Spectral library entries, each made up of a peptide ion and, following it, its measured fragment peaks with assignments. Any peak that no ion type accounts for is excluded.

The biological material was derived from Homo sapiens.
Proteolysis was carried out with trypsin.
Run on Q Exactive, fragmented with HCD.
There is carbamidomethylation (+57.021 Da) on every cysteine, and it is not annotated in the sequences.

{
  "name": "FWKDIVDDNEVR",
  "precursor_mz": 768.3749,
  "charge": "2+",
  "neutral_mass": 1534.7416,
  "peakList": [[120.080, 59, "F immonium"], [158.091, 17, "y1-17"], [159.091, 61, "W immonium"], [175.118, 68, "y1"], [257.159, 8, "y2-17"], [274.186, 45, "y2"], [306.159, 48, "a2"], [334.154, 30, "b2"], [500.245, 9, "y4-17"], [517.271, 47, "y4"], [577.276, 24, "b4"], [601.802, 49, "y10^2"], [632.298, 40, "y5"], [690.361, 17, "b5"], [694.840, 9, "y11^2"], [747.323, 44, "y6"], [759.359, 11, "p-18^2"], [789.420, 8, "b6"], [846.391, 59, "y7"], [959.475, 47, "y8"], [1074.499, 100, "y9"], [1202.586, 45, "y10"]]
}
Estimated probability: 0.99

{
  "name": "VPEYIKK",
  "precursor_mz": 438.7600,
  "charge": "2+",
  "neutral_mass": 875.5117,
  "peakList": [[129.102, 95, "y1-18"], [130.086, 23, "y1-17"], [136.076, 12, "Y immonium"], [147.113, 30, "y1"], [169.133, 13, "a2"], [197.129, 10, "b2"], [199.108, 32, "PE-28 internal"], [227.102, 58, "PE internal"], [242.186, 8, "IK internal"], [249.160, 7, "YI-28 internal"], [257.197, 7, "y2-18"], [265.118, 12, "EY-28 internal"], [275.103, 3, "EY-18 internal"], [275.208, 20, "y2"], [277.154, 2, "YI internal"], [293.113, 10, "EY internal"], [326.172, 3, "b3"], [331.697, 2, "y5-18^2"], [340.702, 1, "y5^2"], [380.224, 11, "y6-18^2"], [388.292, 5, "y3"], [389.229, 100, "y6^2"], [390.166, 30, "PEY internal"], [406.195, 1, "EYI internal"], [429.759, 6, "p-18^2"], [489.236, 1, "b4"], [503.251, 6, "PEYI internal"], [533.344, 1, "y4-18"], [551.356, 13, "y4"], [602.319, 1, "b5"], [631.345, 3, "PEYIK internal"], [662.388, 3, "y5-18"], [680.398, 16, "y5"], [730.413, 2, "b6"], [777.451, 23, "y6"]]
}
Estimated probability: 0.99

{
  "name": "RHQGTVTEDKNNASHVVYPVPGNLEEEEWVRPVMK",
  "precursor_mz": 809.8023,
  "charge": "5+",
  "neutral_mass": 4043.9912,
  "peakList": [[110.071, 100, "H immonium"], [127.086, 9, "PG-28 internal"], [129.102, 15, "y1-18"], [130.086, 7, "y1-17"], [136.075, 18, "Y immonium"], [147.112, 10, "y1"], [155.081, 20, "PG internal"], [159.091, 7, "W immonium"], [169.133, 26, "PV-28 internal"], [197.127, 13, "PV internal"], [233.127, 4, "YP-28 internal"], [261.122, 8, "YP internal"], [269.124, 35, "PGN internal"], [278.152, 8, "y2"], [281.644, 6, "b5-18^2"], [290.650, 6, "b5^2"], [294.166, 6, "b2"], [360.192, 4, "y3-17"], [381.702, 5, "b7-18^2"], [382.206, 8, "PGNL internal"], [422.224, 4, "b3"], [455.233, 4, "b8^2"], [474.275, 11, "y4"], [511.247, 5, "PGNLE internal"], [512.740, 4, "b9^2"], [559.266, 37, "b15^3"], [580.292, 8, "b5"], [592.289, 40, "b16^3"], [604.967, 11, "y15^3"], [625.311, 31, "b17^3"], [630.377, 12, "y5"], [640.289, 4, "PGNLEE internal"], [651.369, 6, "a6"], [670.336, 6, "y17^3"], [679.362, 12, "b6"], [679.667, 22, "b18^3"], [726.347, 6, "b13^2"], [729.446, 8, "y6"], [745.038, 9, "b20^3"], [760.861, 11, "b14-18^2"], [761.358, 14, "b14-17^2"], [769.866, 25, "b14^2"], [806.401, 4, "p-17^5"], [806.604, 4, "p-17^5+i"], [806.811, 5, "p-17^5+2i"], [829.390, 7, "b15-18^2"], [829.891, 10, "b15-18^2+i"], [838.395, 28, "b15^2"], [858.422, 5, "y14^2"], [887.930, 13, "b16^2"], [897.938, 4, "y15-18^2"], [898.437, 9, "y15-17^2"], [906.949, 77, "y15^2"], [915.520, 13, "y7"], [937.463, 14, "b17^2"], [956.476, 4, "y16^2"], [1005.008, 31, "y17^2"], [1018.995, 16, "b18^2"], [1024.476, 18, "b9"], [1086.545, 15, "y18^2"], [1117.061, 12, "b20^2"], [1173.607, 9, "y9"], [1302.647, 10, "y10"], [1431.691, 10, "y11"], [1812.901, 6, "y15"]]
}
Estimated probability: 0.99

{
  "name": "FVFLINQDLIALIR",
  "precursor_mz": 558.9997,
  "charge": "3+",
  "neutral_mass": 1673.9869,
  "peakList": [[120.080, 100, "F immonium"], [157.133, 6, "IA-28 internal"], [158.092, 9, "y1-17"], [175.118, 31, "y1"], [185.128, 9, "IA internal"], [199.181, 11, "LI-28 internal"], [219.149, 31, "a2"], [227.175, 18, "LI internal"], [233.164, 11, "FL-28 internal"], [247.143, 32, "b2"], [261.157, 8, "FL internal"], [271.174, 6, "y2-17"], [288.202, 7, "y2"], [342.203, 4, "DLI internal"], [358.135, 8, "NQD internal"], [394.210, 10, "b3"], [401.285, 11, "y3"], [472.321, 46, "y4"], [507.294, 5, "b4"], [585.406, 32, "y5"], [698.488, 18, "y6"], [813.519, 12, "y7"]]
}
Estimated probability: 0.99